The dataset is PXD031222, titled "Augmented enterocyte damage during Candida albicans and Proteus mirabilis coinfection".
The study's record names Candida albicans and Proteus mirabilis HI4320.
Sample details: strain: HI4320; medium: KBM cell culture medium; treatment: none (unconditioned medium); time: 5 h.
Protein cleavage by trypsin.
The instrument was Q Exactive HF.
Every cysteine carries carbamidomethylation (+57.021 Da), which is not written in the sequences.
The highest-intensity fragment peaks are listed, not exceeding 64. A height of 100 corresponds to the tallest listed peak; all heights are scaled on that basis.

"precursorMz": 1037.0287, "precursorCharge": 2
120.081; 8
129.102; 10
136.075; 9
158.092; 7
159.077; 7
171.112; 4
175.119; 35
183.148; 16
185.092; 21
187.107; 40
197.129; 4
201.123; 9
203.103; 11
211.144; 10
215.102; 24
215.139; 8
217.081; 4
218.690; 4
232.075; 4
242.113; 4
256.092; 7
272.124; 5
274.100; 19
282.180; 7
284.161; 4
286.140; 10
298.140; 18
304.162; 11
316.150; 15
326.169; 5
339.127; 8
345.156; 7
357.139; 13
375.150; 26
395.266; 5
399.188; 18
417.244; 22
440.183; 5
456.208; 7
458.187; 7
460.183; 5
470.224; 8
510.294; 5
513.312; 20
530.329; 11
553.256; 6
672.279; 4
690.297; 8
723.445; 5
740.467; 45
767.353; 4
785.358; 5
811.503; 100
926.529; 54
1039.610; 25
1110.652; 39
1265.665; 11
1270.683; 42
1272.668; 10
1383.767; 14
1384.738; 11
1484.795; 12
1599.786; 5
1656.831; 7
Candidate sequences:
1. DVTTGDTLCAIDAPIILER	0.99
Modified residues: only the fixed ones; Formula: C88H149N23O32S; Precursor error: -1.5 ppm; Share of listed intensity explained: 75%; Protein: Elongation factor G (fusA, B4EYV7); Position in protein: 390-408; Species: Proteus mirabilis; Observed mass: 2072.043 Da
Peak annotations:
120.081; 8 = none
129.102; 10 = none
136.075; 9 = none
158.092; 7 = y1-NH3
159.077; 7 = TG internal
171.112; 4 = none
175.119; 35 = y1
183.148; 16 = PI-CO internal
185.092; 21 = TT-H2O internal
187.107; 40 = a2
197.129; 4 = TL-H2O internal
201.123; 9 = VT internal
203.103; 11 = TT internal
211.144; 10 = PI internal
215.102; 24 = b2
215.139; 8 = TL internal
217.081; 4 = DT internal
218.690; 4 = none
232.075; 4 = CA internal
242.113; 4 = none
256.092; 7 = none
272.124; 5 = none
274.100; 19 = none
282.180; 7 = API internal
284.161; 4 = none
286.140; 10 = none
298.140; 18 = b3-H2O
304.162; 11 = y2
316.150; 15 = b3
326.169; 5 = none
339.127; 8 = none
345.156; 7 = LCA internal
357.139; 13 = none
375.150; 26 = TTGD internal
395.266; 5 = APII internal
399.188; 18 = b4-H2O
417.244; 22 = y3
440.183; 5 = none
456.208; 7 = b5-H2O
458.187; 7 = none
460.183; 5 = CAID internal
470.224; 8 = none
510.294; 5 = none
513.312; 20 = none
530.329; 11 = y4
553.256; 6 = none
672.279; 4 = b7-H2O
690.297; 8 = b7
723.445; 5 = y6-NH3
740.467; 45 = y6
767.353; 4 = none
785.358; 5 = none
811.503; 100 = y7
926.529; 54 = y8
1039.610; 25 = y9
1110.652; 39 = y10
1265.665; 11 = none
1270.683; 42 = y11
1272.668; 10 = none
1383.767; 14 = y12
1384.738; 11 = none
1484.795; 12 = none
1599.786; 5 = none
1656.831; 7 = none